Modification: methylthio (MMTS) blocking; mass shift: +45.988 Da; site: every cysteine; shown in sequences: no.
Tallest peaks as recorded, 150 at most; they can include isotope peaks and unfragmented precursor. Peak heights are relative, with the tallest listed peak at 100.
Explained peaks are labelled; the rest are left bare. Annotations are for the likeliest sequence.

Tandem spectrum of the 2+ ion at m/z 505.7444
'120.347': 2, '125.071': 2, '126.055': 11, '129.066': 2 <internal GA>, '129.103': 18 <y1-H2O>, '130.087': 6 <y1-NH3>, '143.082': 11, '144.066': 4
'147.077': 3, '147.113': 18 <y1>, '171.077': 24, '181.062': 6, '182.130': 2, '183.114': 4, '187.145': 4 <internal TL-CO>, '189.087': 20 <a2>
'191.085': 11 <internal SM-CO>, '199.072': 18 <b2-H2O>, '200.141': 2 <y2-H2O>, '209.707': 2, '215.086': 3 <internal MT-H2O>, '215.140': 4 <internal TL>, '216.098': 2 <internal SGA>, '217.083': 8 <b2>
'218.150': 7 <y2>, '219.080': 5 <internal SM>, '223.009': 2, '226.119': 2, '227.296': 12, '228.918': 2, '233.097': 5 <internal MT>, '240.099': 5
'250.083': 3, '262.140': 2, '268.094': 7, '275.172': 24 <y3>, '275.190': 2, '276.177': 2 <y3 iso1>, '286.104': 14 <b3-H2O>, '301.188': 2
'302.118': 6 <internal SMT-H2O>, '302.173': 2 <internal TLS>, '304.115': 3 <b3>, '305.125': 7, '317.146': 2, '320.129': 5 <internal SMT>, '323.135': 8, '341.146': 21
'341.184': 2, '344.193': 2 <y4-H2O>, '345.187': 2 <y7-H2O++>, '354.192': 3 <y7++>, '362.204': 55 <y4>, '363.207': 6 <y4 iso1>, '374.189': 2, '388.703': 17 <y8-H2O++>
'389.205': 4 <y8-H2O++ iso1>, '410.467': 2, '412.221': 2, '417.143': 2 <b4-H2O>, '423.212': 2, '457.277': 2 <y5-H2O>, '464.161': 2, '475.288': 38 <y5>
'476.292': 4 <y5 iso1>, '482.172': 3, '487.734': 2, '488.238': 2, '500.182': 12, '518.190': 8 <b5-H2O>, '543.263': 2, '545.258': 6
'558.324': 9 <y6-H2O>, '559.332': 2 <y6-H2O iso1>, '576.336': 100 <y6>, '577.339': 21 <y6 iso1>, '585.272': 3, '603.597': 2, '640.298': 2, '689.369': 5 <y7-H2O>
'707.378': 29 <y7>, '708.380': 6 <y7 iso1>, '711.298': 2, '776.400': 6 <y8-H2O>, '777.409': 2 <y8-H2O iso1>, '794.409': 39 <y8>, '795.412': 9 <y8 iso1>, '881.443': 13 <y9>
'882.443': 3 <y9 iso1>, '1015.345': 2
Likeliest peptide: ESSMTLSGAK
How sure: almost certain
Chemical formula: C40H71N11O17S
Monoisotopic mass: 1009.4750 Da
Precursor error: -0.8 ppm
Matched intensity: 75%
Backbone bonds with an ion: 9 of 9
Observed mass: 1009.474 Da

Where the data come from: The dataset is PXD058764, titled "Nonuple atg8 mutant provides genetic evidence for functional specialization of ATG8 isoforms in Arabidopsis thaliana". Species sampled: Arabidopsis thaliana. Sample conditions: strain: Col-0; material: seedlings, 7-day-old; extract: streptavidin pull-down of biotinylated proteins, on-bead trypsin digest. Enzyme: trypsin. The peptide ions were fragmented by HCD; the mass spectrometer was Orbitrap Exploris 480.